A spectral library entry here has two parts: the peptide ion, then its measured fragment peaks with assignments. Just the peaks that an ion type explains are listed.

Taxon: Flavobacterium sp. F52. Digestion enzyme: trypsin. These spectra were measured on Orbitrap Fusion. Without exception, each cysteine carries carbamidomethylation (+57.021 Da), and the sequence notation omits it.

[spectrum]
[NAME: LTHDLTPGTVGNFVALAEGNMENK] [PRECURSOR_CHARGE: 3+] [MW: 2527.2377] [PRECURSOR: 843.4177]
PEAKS
pk 390.19 13.6 <y3>
pk 467.22 10.7 <b4>
pk 468.74 8.7 <b9^2>
pk 509.27 11.8 <b10-H2O^2>
pk 526.26 12.6 <int PGTVGN>
pk 538.76 9.0 <y10^2>
pk 546.78 8.2 <b11^2>
pk 580.31 15.3 <b5>
pk 588.29 9.5 <y11^2>
pk 603.81 47.3 <b12^2>
pk 635.28 10.1 <y5>
pk 663.34 28.8 <b6-H2O>
pk 668.34 8.5 <b13-H2O^2>
pk 668.83 19.0 <b13-NH3^2>
pk 677.34 100.0 <b13^2>
pk 681.35 79.4 <b6>
pk 692.30 69.1 <y6>
pk 717.87 7.6 <b14-H2O^2>
pk 726.87 52.1 <b14^2>
pk 747.35 5.8 <y14^2>
pk 753.39 16.6 <b15-H2O^2>
pk 753.89 25.2 <b15-NH3^2>
pk 762.39 53.6 <b15^2>
pk 762.89 57.2 <b15^2 13C>
pk 809.93 6.5 <b16-H2O^2>
pk 810.43 22.8 <b16-NH3^2>
pk 818.93 53.6 <b16^2>
pk 821.34 68.5 <y7>
pk 837.74 10.5 <precursor-NH3^3>
pk 845.45 11.6 <b17-H2O^2>
pk 854.45 15.5 <b17^2>
pk 892.38 89.5 <y8>
pk 918.46 12.3 <b9-H2O>
pk 936.48 17.2 <b9>
pk 1005.46 47.1 <y9>
pk 1035.54 13.4 <b10>
pk 1076.50 79.4 <y10>
pk 1175.57 16.0 <y11>
pk 1176.57 17.7 <y11 13C>
Match probability: 99%

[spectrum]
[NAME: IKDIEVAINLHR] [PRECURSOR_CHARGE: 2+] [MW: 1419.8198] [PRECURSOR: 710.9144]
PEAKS
pk 242.19 9.1 <b2>
pk 339.20 9.5 <b3-H2O>
pk 357.21 22.2 <b3>
pk 358.16 5.7 <int DIE>
pk 442.30 13.6 <a4>
pk 470.30 6.2 <b4>
pk 539.30 33.3 <y4>
pk 582.31 8.7 <b5-NH3>
pk 590.32 23.2 <y10^2>
pk 599.34 14.2 <b5>
pk 645.86 8.6 <y11-NH3^2>
pk 652.39 51.2 <y5>
pk 654.37 97.6 <y11^2>
pk 698.41 22.0 <b6>
pk 701.90 18.8 <precursor-H2O^2>
pk 723.42 100.0 <y6>
pk 769.44 11.7 <b7>
pk 822.49 68.1 <y7>
pk 951.54 80.6 <y8>
pk 1064.62 15.4 <y9>
pk 1179.65 50.8 <y10>
Match probability: 99%

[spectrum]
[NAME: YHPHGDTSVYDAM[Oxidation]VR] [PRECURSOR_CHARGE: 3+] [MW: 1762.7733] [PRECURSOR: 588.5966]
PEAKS
pk 301.13 5.1 <b2>
pk 354.14 6.6 <b6^2>
pk 385.68 11.2 <y6^2>
pk 395.67 4.7 <b7-H2O^2>
pk 398.18 3.7 <b3>
pk 404.67 8.4 <b7^2>
pk 439.18 26.9 <b8-H2O^2>
pk 448.19 14.2 <b8^2>
pk 492.26 25.4 <y4>
pk 497.72 11.1 <b9^2>
pk 543.29 18.7 <y5-CH4SO>
pk 607.29 78.6 <y5>
pk 636.77 4.2 <b11^2>
pk 706.35 14.5 <y6-CH4SO>
pk 732.33 3.8 <y13^2>
pk 770.35 100.0 <y6>
pk 790.33 4.1 <b7-H2O>
pk 805.42 5.0 <y7-CH4SO>
pk 808.34 3.2 <b7>
pk 869.41 8.4 <y7>
pk 877.35 27.8 <b8-H2O>
pk 895.37 30.0 <b8>
pk 976.42 6.0 <b9-H2O>
pk 994.44 11.3 <b9>
Match probability: 99%

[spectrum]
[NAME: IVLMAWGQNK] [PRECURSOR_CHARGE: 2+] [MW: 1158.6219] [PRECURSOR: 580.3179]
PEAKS
pk 213.16 7.4 <b2>
pk 244.13 3.3 <y2-NH3>
pk 245.13 3.8 <int LM>
pk 316.17 4.6 <int LMA>
pk 326.25 19.0 <b3>
pk 371.20 3.2 <y3-H2O>
pk 372.17 5.5 <int WGQ>
pk 372.18 5.4 <y3-NH3>
pk 389.21 7.8 <y3>
pk 446.24 31.4 <y4>
pk 486.21 4.1 <int WGQN>
pk 615.29 9.8 <y5-NH3>
pk 632.31 60.2 <y5>
pk 686.32 4.0 <y6-NH3>
pk 703.35 100.0 <y6>
pk 834.39 70.9 <y7>
pk 930.44 6.2 <y8-NH3>
pk 947.47 95.3 <y8>
pk 1046.54 9.6 <y9>
pk 1047.55 10.6 <y9 13C>
Match probability: 99%

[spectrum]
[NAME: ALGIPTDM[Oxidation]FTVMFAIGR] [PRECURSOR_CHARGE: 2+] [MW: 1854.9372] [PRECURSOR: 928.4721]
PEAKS
pk 242.15 3.9 <b3>
pk 327.24 31.9 <a4>
pk 345.22 4.2 <y3>
pk 355.23 15.9 <b4>
pk 452.29 3.3 <b5>
pk 563.33 3.4 <y5>
pk 694.37 2.6 <y6>
pk 719.36 3.4 <y13-CH4SO^2>
pk 742.86 2.5 <y13-NH3^2>
pk 743.36 4.1 <y13-NH3^2 13C>
pk 751.36 100.0 <y13^2>
pk 793.43 2.9 <y7>
pk 799.38 2.8 <y14-NH3^2>
pk 807.90 3.3 <y14^2>
pk 836.41 3.9 <y15^2>
pk 892.96 2.9 <y16^2>
pk 919.96 2.5 <precursor-NH3^2>
Match probability: 95%